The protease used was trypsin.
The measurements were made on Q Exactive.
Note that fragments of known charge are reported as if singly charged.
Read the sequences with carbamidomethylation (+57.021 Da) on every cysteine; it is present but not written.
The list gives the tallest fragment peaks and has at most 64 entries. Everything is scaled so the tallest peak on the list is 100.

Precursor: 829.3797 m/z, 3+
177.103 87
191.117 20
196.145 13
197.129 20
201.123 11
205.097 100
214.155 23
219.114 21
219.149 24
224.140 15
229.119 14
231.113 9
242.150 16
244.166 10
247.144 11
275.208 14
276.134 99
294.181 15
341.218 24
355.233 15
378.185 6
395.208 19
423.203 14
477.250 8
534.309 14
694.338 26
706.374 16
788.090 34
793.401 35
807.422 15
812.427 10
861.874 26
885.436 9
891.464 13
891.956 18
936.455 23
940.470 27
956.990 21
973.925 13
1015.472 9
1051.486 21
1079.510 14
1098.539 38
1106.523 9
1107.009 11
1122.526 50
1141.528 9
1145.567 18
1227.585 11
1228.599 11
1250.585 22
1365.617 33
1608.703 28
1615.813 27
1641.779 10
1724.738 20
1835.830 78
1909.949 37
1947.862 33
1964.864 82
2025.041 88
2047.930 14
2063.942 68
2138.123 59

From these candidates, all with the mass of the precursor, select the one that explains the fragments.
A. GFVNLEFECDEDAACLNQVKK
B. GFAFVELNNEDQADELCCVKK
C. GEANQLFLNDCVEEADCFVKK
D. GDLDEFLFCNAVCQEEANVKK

Candidate B, GFAFVELNNEDQADELCCVKK.

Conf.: 0.99
Labelled peaks: 205.10 [b2]; 276.13 [b3]; 177.10 [a2]; 1964.86 [y16]; 1835.83 [y15]; 2063.94 [y17]; 1122.53 [y9]; 1947.86 [y16-NH3]; 1365.62 [y11]; 1608.70 [y13]; 861.87 [y14^2]; 694.34 [y5]; 219.15 [int FV-CO]; 936.46 [y7]; 1250.59 [y10]; 219.11 [int FA]; 1051.49 [y8]; 191.12 [int FA-CO]; 395.21 [a4]; 807.42 [y6]; 275.21 [y2]; 229.12 [int VE]; 534.31 [y4]; 423.20 [b4]; 973.93 [y16-H2O^2]; 247.14 [int FV]; 201.12 [int VE-CO]; 1141.53 [y19^2]